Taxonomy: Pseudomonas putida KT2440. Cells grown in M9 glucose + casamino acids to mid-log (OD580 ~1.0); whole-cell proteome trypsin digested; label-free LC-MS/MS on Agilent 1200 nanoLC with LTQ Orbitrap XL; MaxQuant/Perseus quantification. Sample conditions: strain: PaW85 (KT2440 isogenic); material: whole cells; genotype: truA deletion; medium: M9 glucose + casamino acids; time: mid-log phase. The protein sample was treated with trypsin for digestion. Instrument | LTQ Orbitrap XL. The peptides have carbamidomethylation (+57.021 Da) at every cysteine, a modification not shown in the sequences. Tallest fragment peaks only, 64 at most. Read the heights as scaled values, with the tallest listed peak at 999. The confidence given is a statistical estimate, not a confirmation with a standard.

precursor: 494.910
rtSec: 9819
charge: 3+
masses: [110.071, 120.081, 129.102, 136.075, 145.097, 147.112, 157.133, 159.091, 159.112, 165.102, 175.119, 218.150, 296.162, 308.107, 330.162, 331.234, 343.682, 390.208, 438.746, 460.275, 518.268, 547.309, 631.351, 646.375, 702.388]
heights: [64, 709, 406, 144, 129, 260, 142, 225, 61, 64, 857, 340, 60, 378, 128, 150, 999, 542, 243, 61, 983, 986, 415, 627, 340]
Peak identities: 547.31 is y5, 120.08 is imm(F), 646.38 is y6, 129.10 is y1-H2O, 308.11 is b2, 218.15 is y2, 147.11 is y1, 331.23 is y3, 460.28 is y4
Top hit: FCLTDAEVSELAK
Match confidence: 99%
Modified residues: only the fixed ones; Formula: C64H103N15O23S; Share of listed intensity explained: 42%; Protein match: Phosphoenolpyruvate synthase (ppsA, Q88L53); Location: 287-299; Organism: Pseudomonas putida; Stretches of unproven order: F1-C2, L3-E7